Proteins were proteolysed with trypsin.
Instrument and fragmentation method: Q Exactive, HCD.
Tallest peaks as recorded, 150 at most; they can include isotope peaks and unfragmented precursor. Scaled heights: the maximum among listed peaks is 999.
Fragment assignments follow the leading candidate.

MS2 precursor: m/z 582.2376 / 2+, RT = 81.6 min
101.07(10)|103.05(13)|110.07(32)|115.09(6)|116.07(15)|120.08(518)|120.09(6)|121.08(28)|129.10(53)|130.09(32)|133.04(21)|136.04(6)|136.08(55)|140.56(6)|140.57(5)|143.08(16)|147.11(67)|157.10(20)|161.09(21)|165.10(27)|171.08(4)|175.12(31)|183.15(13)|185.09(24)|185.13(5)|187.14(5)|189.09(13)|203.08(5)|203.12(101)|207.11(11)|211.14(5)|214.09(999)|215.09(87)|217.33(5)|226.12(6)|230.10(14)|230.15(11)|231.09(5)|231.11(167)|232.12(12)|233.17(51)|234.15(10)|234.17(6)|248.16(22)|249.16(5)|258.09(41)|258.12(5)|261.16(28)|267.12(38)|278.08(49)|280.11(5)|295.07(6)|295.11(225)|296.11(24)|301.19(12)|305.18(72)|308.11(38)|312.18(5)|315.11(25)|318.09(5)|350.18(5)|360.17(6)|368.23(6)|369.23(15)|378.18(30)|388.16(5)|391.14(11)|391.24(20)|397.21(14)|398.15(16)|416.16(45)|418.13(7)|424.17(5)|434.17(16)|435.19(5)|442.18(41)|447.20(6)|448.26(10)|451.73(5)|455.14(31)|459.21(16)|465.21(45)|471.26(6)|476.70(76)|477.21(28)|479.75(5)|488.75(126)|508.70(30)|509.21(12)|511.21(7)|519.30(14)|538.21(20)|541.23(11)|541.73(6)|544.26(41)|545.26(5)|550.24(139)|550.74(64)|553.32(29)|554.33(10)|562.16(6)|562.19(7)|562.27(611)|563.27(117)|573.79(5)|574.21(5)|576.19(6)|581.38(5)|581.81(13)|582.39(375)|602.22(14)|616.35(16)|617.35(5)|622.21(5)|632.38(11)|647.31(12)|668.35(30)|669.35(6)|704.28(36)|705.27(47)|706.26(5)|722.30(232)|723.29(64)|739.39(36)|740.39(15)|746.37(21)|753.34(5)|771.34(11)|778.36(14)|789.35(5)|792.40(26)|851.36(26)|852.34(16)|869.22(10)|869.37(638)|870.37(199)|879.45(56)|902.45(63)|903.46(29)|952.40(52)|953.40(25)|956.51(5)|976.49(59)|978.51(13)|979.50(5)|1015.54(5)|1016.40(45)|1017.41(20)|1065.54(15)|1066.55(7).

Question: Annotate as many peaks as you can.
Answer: y1 +K 147.11 | y2 +T 248.16 | y3 +G 305.18 | y4 +C(+57.02) 465.21 | y5 +P 562.27 | y6 +C(+57.02) 722.30 | y7 +F 869.37 | y7++ 435.19 | y8 +M(+15.99) 1016.40 | y8++ 508.70 | b2 +FM(+15.99) 295.11 | b3 +F 442.18 | b4 +C(+57.02) 602.22 | y1-H2O 129.10 | y1-NH3 130.09 | y2-H2O 230.15 | y4-H2O 447.20 | y5-H2O 544.26 | y6-H2O 704.28 | y6-NH3 705.27 | y7-H2O 851.36 | y7-NH3 852.34 | y8-CH4SO 952.40 | y8-CH4SO++ 476.70 | b2-CH4SO 231.11 | b3-CH4SO 378.18 | b3-H2O 424.17 | b4-CH4SO 538.21 | a2 267.12 | a4 574.21 | precursor-CH4SO++ 550.24 | int(C(+57.02)P-CO) 230.10 | int(C(+57.02)P) 258.09 | int(FC(+57.02)-CO) 280.11 | int(FC(+57.02)) 308.11 | int(PC(+57.02)G) 315.11 | int(PC(+57.02)GT) 416.16 | int(M(+15.99)FC(+57.02)) 455.14 | immonium F 120.08 | immonium C(cam) 133.04 | immonium F isotope 121.08 | b2-CH4SO isotope 232.12 | b2 isotope 296.11 | y8-CH4SO++ isotope 477.21 | y8++ isotope 509.21 | y5-H2O isotope 545.26 | precursor-CH4SO++ isotope 550.74 | y5 isotope 563.27 | y6 isotope 723.29 | y7 isotope 870.37 | y8-CH4SO isotope 953.40 | y8 isotope 1017.41

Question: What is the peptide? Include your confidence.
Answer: FM(+15.99)FC(+57.02)PC(+57.02)GTK, 0.99

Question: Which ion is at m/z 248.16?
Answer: At m/z 248.16 the ion is y2, which denotes the last 2 residues (TK), charge 1+.

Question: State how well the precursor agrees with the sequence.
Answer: Theoretical m/z 582.2378; mass error -0.3 ppm.

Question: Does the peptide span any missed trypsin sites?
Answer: Zero missed sites.

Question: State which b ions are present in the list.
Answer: b2, b3 and b4.